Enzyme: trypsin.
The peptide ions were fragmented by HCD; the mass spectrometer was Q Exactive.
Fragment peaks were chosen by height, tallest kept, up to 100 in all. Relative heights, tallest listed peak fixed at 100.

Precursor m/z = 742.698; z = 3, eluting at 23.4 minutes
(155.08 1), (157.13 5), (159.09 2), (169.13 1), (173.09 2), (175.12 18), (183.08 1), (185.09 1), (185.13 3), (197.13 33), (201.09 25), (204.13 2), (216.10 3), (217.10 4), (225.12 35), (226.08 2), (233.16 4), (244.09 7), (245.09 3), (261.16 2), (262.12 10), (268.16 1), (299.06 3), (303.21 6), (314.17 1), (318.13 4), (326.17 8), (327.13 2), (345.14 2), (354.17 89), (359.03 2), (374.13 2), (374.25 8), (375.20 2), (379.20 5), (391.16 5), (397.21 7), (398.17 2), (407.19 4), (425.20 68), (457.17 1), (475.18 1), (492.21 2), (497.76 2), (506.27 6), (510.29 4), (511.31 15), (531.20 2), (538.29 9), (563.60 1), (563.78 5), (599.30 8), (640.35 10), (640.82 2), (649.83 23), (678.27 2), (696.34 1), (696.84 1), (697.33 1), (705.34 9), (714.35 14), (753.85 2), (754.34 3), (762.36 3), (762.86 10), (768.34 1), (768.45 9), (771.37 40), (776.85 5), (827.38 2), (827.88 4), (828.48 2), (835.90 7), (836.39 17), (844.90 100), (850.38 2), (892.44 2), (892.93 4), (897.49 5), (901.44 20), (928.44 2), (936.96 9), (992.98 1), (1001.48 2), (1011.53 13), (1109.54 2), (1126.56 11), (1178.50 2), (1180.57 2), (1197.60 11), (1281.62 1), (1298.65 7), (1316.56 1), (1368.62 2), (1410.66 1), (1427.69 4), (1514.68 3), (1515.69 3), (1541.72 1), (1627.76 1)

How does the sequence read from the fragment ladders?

The precursor has m/z 742.698 and charge 3+, which gives a neutral mass of 2225.072 Da.

y series, read from the C-terminus, starting from water plus a proton (19.018):
y1 175.12: +156.10 = R
y2 303.21: +128.09 = K
y3 374.25: +71.04 = A
y4 511.31: +137.06 = H
y5 640.35: +129.04 = E
y6 768.45: +128.10 = K
y7 897.49: +129.04 = E
y8 1011.53: +114.04 = N
y9 1126.56: +115.03 = D
y10 1197.60: +71.04 = A
y11 1298.65: +101.05 = T
y12 1427.69: +129.04 = E
y13 1541.72: +114.03 = N
How far from the last y ion to MH+? 684.36 = an unread stretch

b ladder (N-terminus first), start = proton (1.007):
b? 225.12: +224.11 = an unread stretch
b? 354.17: +129.05 = E
b? 425.20: +71.03 = A
b? 538.29: +113.09 = L/I
b? 928.44: +390.15 = an unread stretch

Across the two ladders, b 538.29 to the complement of y 1541.72: 147.08 = F

That gives (224.11 Da)EALFNETADNEKEHAKR; these steps do not settle the rest. I and L are not distinguished.

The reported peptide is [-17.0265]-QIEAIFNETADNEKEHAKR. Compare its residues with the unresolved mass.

[-17.0265]-QI weighs 224.116, for the gap of 224.11.
Calculated mass 2225.071 Da; observed 2225.072 Da.

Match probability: 99%
Peaks accounted for:
- 155.08: internal TA-18
- 157.13: internal AI-28
- 173.09: internal TA
- 175.12: y1
- 183.08: internal EA-18
- 185.13: internal AI
- 197.13: a2
- 201.09: internal EA
- 216.10: internal NE-28
- 225.12: b2
- 226.08: internal NE-18
- 233.16: internal IF-28
- 244.09: internal NE
- 261.16: internal IF
- 262.12: internal FN
- 303.21: y2
- 314.17: internal IEA
- 326.17: a3
- 327.13: internal NET-18
- 345.14: internal NET
- 354.17: b3
- 374.25: y3
- 375.20: internal IFN
- 391.16: internal FNE
- 397.21: a4
- 407.19: b4-18
- 425.20: b4
- 492.21: internal FNET
- 497.76: y8-17^2+
- 506.27: y8^2+
- 510.29: a5
- 511.31: y4
- 538.29: b5
- 563.78: y9^2+
- 599.30: y10^2+
- 640.35: y5
- 640.82: y11-18^2+
- 649.83: y11^2+
- 705.34: y12-18^2+
- 714.35: y12^2+
- 762.36: y13-18^2+
- 762.86: y13-17^2+
- 768.45: y6
- 771.37: y13^2+
- 835.90: y14-18^2+
- 836.39: y14-17^2+
- 844.90: y14^2+
- 892.44: y15-18^2+
- 892.93: y15-17^2+
- 897.49: y7
- 901.44: y15^2+
- 928.44: b8
- 936.96: y16^2+
- 992.98: y17-17^2+
- 1001.48: y17^2+
- 1011.53: y8
- 1109.54: y9-17
- 1126.56: y9
- 1180.57: y10-17
- 1197.60: y10
- 1281.62: y11-17
- 1298.65: y11
- 1410.66: y12-17
- 1427.69: y12
- 1541.72: y13